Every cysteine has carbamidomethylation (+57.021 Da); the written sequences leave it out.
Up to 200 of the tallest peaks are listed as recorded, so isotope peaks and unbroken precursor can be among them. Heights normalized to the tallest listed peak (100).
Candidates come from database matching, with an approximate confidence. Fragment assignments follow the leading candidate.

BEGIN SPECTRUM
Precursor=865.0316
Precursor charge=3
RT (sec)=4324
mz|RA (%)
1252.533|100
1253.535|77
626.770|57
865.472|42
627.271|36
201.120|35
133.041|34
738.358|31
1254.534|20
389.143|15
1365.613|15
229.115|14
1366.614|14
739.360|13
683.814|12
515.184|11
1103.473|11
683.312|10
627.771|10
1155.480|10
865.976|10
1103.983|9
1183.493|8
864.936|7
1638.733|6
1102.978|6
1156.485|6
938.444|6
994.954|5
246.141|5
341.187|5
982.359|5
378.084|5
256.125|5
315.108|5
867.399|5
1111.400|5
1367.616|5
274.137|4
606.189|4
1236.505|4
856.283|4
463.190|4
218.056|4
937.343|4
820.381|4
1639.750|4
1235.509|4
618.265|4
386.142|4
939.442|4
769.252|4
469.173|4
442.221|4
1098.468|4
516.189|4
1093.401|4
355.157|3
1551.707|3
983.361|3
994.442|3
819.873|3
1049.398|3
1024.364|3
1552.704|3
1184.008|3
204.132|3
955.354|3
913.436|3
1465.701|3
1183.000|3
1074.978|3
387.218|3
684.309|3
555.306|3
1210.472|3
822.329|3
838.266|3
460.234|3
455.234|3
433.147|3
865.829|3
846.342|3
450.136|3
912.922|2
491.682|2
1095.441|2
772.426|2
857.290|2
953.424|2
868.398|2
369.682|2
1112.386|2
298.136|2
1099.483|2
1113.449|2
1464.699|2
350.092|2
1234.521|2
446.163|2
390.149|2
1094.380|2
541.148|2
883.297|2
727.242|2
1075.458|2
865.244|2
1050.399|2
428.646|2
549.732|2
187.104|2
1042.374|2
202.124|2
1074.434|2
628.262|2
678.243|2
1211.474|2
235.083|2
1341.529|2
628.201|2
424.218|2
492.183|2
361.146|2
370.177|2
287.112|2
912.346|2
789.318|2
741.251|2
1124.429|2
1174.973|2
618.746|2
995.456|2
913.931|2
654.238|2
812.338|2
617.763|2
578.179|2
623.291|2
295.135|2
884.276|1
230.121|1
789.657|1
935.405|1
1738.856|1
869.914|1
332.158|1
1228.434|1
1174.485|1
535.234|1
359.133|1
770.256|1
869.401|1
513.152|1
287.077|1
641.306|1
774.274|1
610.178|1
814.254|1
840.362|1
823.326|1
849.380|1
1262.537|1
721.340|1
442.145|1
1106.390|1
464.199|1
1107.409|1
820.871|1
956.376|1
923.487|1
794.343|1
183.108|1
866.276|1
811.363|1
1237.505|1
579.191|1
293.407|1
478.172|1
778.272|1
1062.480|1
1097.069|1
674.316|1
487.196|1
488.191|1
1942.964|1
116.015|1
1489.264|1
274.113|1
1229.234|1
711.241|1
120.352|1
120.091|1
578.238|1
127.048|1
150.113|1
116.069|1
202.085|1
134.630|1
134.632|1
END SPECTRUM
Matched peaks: 549.732 y9^2 | 1155.480 y10 | 578.238 y10^2 | 1252.533 y11 | 626.770 y11^2 | 1365.613 y12 | 683.312 y12^2 | 1464.699 y13 | 1551.707 y14 | 1638.733 y15 | 819.873 y15^2 | 912.922 y17^2 | 994.442 y18^2 | 1102.978 y20^2 | 1183.000 y21^2 | 229.115 b2 | 389.143 b3 | 446.163 b4 | 769.252 b6 | 856.283 b7 | 955.354 b8 | 849.380 y7-H2O | 1234.521 y11-H2O | 1235.509 y11-NH3 | 617.763 y11-H2O^2 | 811.363 y15-NH3^2 | 1174.485 y21-NH3^2 | 937.343 b8-H2O | 1111.400 b10-H2O | 1210.472 b11-H2O | 201.120 a2 | 202.124 a2 13C | 230.121 b2 13C | 390.149 b3 13C | 627.271 y11^2 13C | 627.771 y11^2 13C2 | 683.814 y12^2 13C | 770.256 b6 13C | 820.381 y15^2 13C | 857.290 b7 13C | 1103.473 y20^2 13C | 1103.983 y20^2 13C2 | 1156.485 y10 13C | 1183.493 y21^2 13C | 1211.474 b11-H2O 13C | 1236.505 y11-NH3 13C | 1237.505 y11-NH3 13C2 | 1253.535 y11 13C | 1254.534 y11 13C2 | 1366.614 y12 13C | 1367.616 y12 13C2 | 1465.701 y13 13C | 1552.704 y14 13C | 1639.750 y15 13C
Hits: {"DLCGCYSVSSVLPGCAQPWNHGE": "99%"}
Formula: C109H161N31O37S3
Calculated monoisotopic mass: 2592.0832 Da
Error: -3.9 ppm
Observed mass: 2592.073 Da

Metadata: In terms of species, the sample is from Homo sapiens. Tandem mass spectra were obtained by HCD.